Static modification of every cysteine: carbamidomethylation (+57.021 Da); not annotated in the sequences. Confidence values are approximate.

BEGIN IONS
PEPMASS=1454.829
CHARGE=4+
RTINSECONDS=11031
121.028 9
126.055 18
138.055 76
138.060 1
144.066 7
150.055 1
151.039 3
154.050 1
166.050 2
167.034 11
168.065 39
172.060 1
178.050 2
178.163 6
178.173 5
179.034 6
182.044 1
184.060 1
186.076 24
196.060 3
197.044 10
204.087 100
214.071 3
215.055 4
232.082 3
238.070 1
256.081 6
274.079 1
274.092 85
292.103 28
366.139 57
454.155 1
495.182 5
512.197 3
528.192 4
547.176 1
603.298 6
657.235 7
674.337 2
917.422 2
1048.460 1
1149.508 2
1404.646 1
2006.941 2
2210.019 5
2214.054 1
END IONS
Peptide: AVISMLNETMNEAPEETK, glycosylated (about 3809 Da of glycan, composition uncertain) - 0.90
Peak assignments:
ion	m/z
y5	603.30
y6	674.34
y8	917.42
y9	1048.46
y10	1149.51
b13	1404.65
ox HexNAc fragment	138.06
ox HexNAc fragment	144.07
ox HexNAc-2H2O	168.07
ox HexNAc-H2O	186.08
ox HexNAc	204.09
ox NeuAc-H2O	274.09
ox NeuAc	292.10
ox HexHexNAc	366.14
ox HexHexNAcFuc	512.20
ox Hex2HexNAc	528.19
ox HexHexNAcNeuAc	657.24
Y0	2006.94
Y1	2210.02

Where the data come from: Sample details: organism: Mus musculus; material: brain; treatment: untreated; extract: C18 desalting, MAX then HILIC glycopeptide enrichment. The digest was prepared with trypsin. Peptides were fragmented with HCD and the spectra were recorded on Orbitrap Fusion Lumos.